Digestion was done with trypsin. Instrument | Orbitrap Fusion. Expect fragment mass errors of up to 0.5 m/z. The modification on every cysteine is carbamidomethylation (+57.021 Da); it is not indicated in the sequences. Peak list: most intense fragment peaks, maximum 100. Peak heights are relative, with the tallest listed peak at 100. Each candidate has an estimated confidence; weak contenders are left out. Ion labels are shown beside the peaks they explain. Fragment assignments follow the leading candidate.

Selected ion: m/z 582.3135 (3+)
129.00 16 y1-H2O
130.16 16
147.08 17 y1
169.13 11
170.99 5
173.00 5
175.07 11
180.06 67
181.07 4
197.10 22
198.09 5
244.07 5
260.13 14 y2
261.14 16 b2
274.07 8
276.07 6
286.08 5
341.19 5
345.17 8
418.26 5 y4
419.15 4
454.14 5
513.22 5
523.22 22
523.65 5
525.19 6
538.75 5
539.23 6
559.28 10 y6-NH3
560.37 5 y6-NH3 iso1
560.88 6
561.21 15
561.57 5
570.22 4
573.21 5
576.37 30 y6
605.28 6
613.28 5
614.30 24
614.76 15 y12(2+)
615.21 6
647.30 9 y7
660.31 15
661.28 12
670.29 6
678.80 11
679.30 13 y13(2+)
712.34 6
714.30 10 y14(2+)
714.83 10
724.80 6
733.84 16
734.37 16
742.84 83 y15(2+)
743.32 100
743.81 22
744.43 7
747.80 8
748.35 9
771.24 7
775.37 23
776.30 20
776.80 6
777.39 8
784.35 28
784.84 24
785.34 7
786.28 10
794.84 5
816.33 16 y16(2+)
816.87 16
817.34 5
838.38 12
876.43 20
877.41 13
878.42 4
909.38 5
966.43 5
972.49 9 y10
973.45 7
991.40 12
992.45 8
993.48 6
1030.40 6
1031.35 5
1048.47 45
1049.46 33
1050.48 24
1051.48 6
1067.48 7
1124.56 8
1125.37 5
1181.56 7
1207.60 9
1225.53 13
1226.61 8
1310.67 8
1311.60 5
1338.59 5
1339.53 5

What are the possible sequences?
LM(+15.99)GAEVRPVEAGTGTLK [firm, 99%]